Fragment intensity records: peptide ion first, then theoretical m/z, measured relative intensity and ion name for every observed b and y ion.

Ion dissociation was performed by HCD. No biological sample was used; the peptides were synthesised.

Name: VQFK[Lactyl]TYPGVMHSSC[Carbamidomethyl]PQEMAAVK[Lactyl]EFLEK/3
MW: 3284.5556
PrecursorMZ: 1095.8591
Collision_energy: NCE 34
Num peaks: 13
147.113 23 y1
228.134 100 b2
276.155 15 y2
375.203 26 b3
389.239 18 y3
536.308 40 y4
665.350 26 y5
865.467 40 y6
964.535 8 y7
1035.572 17 y8
1106.609 26 y9
1237.650 17 y10
1591.804 23 y13

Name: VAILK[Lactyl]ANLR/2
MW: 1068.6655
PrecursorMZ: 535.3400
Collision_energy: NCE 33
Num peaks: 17
171.113 31 b2
175.119 8 y1
284.197 20 b3
288.203 3 y2
337.203 5 y5^2
393.745 17 y6^2
397.281 2 b4
402.246 9 y3
450.287 4 y7^2
473.283 50 y4
485.806 1 y8^2
597.397 1 b5
668.434 1 b6
673.399 88 y5
786.483 100 y6
899.567 51 y7
970.604 22 y8

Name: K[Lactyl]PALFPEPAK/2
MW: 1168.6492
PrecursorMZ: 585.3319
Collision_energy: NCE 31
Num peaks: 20
147.113 60 y1
218.150 23 y2
271.153 1 y5^2
298.176 31 b2
315.203 72 y3
344.687 10 y6^2
369.213 69 b3
428.234 13 b7^2
444.245 3 y4
482.297 12 b4
485.274 27 y9^2
541.298 76 y5
629.366 49 b5
688.366 42 y6
726.419 4 b6
801.451 25 y7
855.461 13 b7
872.488 34 y8
969.540 100 y9
1023.551 1 b9

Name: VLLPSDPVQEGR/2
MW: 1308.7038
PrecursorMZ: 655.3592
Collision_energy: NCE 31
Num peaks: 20
175.119 17 y1
213.160 100 b2
232.140 9 y2
326.244 5 b3
361.183 4 y3
400.698 2 y7^2
444.215 3 y8^2
489.242 5 y4
492.741 43 y9^2
510.329 1 b5
549.283 5 y10^2
588.310 2 y5
625.356 1 b6
685.363 54 y6
800.390 13 y7
887.422 14 y8
949.535 1 b9
984.474 69 y9
1078.578 1 b10
1097.559 12 y10

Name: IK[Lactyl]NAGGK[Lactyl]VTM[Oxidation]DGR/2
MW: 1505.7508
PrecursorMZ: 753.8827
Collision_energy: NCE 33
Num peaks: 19
175.119 6 y1
232.140 50 y2
314.207 74 b2
347.167 12 y3
428.250 38 b3
494.203 7 y4
499.287 13 b4
540.261 2 y10^2
595.250 34 y5
613.330 2 b6
694.319 30 y6
697.341 4 y12^2
813.446 3 b7
894.435 9 y7
951.456 21 y8
1008.478 61 y9
1079.515 45 y10
1193.558 100 y11
1393.674 3 y12

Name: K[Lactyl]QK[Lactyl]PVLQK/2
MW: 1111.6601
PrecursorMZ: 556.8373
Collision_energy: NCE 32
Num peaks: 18
147.113 60 y1
244.166 73 y4^2
275.171 27 y2
313.679 2 b4^2
329.182 69 b2
363.213 3 b5^2
388.255 34 y3
392.750 4 y6^2
456.779 6 y7^2
487.324 3 y4
529.298 71 b3
584.377 100 y5
626.351 3 b4
725.419 25 b5
784.493 77 y6
838.503 18 b6
912.551 12 y7
966.562 2 b7

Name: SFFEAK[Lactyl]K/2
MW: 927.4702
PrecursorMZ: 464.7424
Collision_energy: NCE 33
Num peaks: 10
147.113 20 y1
235.108 32 b2
347.229 47 y2
347.692 3 y5^2
382.176 2 b3
418.266 61 y3
421.226 1 y6^2
547.309 47 y4
694.377 100 y5
841.445 1 y6